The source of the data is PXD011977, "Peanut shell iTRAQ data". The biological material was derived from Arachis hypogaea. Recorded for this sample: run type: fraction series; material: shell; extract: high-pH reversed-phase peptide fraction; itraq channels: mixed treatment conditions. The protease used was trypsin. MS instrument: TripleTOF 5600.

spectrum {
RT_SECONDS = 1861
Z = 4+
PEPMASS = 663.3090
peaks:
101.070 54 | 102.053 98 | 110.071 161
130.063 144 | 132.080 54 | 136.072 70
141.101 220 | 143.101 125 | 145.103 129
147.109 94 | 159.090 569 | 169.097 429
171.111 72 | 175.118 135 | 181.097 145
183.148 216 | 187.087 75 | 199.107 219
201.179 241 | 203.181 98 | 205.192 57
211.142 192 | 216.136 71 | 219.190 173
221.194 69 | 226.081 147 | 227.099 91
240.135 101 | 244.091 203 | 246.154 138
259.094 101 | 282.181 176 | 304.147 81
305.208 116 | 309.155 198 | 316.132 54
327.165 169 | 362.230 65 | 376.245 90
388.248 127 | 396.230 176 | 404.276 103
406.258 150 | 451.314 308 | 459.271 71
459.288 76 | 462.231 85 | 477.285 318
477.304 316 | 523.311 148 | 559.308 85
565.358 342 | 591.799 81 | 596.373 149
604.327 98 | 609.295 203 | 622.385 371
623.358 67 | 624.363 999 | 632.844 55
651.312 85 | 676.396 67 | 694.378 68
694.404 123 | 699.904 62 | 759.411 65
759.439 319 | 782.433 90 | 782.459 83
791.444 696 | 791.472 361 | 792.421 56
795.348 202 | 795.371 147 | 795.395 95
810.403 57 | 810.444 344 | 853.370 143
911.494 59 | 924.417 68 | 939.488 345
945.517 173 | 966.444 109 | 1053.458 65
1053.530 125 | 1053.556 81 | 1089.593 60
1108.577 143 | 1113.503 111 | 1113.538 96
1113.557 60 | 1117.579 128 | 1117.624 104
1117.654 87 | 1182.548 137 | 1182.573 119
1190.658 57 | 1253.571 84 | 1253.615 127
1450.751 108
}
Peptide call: [iTRAQ8plex]-AFVHWYVGEGM[Oxidation]EEGEFSEAR
Match probability: 0.99
Not ruled out: none close
Mods: an iTRAQ 8-plex tag on the N-terminus and oxidation on M11 | Formula: C112[13C]7H168N29[15N]O37S | Calculated monoisotopic mass: 2649.2113 Da | Error: -1.6 ppm | Explained intensity: 23% | Residues the ladder does not order: E9-G10, G14-E15, S17-E18
Identified fragments:
- 175.118: y1
- 246.154: y2
- 462.231: y4
- 609.295: y5
- 795.371: y7
- 924.417: y8
- 1053.458: y9
- 853.370: y15++
- 376.245: b1
- 523.311: b2
- 622.385: b3
- 759.439: b4
- 945.517: b5
- 1108.577: b6
- 604.327: b7++
- 632.844: b8++
- 1450.751: b10
- 226.081: internal GEG-H2O
- 244.091: internal GEG
- 110.071: imm H
- 159.090: imm W
Likely co-fragmented peptide: [iTRAQ8plex]-TAFWENEAPALPTQPENK[iTRAQ8plex], 4+, precursor 663.60. Ions: y1 451.314, y2 565.358, b3 624.363, y3 694.404, b4 810.444, b5 939.488, b6 1053.530, b7 1182.573